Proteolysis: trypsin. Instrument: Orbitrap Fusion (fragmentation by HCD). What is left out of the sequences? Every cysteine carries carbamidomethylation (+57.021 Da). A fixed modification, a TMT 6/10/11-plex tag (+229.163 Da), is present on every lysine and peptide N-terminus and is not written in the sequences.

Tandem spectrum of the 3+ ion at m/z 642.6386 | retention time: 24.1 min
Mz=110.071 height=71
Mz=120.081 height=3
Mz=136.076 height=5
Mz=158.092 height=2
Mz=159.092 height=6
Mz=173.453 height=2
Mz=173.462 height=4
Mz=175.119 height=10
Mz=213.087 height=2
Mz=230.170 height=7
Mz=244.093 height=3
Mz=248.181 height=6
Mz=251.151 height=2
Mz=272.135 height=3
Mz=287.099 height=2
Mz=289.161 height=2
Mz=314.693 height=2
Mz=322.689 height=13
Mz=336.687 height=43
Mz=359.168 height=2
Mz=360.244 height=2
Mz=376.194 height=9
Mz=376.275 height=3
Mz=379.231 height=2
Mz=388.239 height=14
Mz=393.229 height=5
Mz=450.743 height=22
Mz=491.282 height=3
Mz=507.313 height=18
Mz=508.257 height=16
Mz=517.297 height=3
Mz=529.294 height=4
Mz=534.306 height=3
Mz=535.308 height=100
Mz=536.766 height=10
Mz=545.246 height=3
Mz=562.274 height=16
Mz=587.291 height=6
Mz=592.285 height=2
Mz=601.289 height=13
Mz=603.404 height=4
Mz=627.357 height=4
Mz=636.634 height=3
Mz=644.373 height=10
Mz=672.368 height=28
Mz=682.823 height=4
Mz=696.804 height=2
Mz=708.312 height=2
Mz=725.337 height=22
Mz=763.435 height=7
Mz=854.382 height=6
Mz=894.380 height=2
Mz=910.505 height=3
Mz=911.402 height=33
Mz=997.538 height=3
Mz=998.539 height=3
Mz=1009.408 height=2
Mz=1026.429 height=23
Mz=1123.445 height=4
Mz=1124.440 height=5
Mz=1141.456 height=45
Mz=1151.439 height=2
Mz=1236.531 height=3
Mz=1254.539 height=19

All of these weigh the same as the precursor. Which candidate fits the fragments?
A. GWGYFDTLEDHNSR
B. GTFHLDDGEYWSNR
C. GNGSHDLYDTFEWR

The answer is B.

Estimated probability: 99%
Fragment annotation: 110.071: imm. H, 120.081: imm. F, 136.076: imm. Y, 158.092: y1-NH3, 159.092: imm. W, 175.119: y1, 230.170: tag ion, 251.151: int. HL, 272.135: y2-NH3, 289.161: y2, 336.687: b4++, 359.168: y3-NH3, 360.244: a2, 376.194: y3, 388.239: b2, 393.229: b5++, 450.743: b6++, 507.313: a3, 508.257: b7++, 517.297: b3-H2O, 535.308: b3, 536.766: b8++, 545.246: y4-NH3, 562.274: y4, 592.285: b9-H2O++, 601.289: b9++, 636.634: precursor-H2O+++, 644.373: a4, 672.368: b4, 682.823: b10++, 708.312: y5-NH3, 725.337: y5, 854.382: y6, 894.380: y7-NH3, 911.402: y7, 1009.408: y8-NH3, 1026.429: y8, 1123.445: y9-H2O, 1124.440: y9-H2O isotope, 1141.456: y9, 1236.531: y10-H2O, 1254.539: y10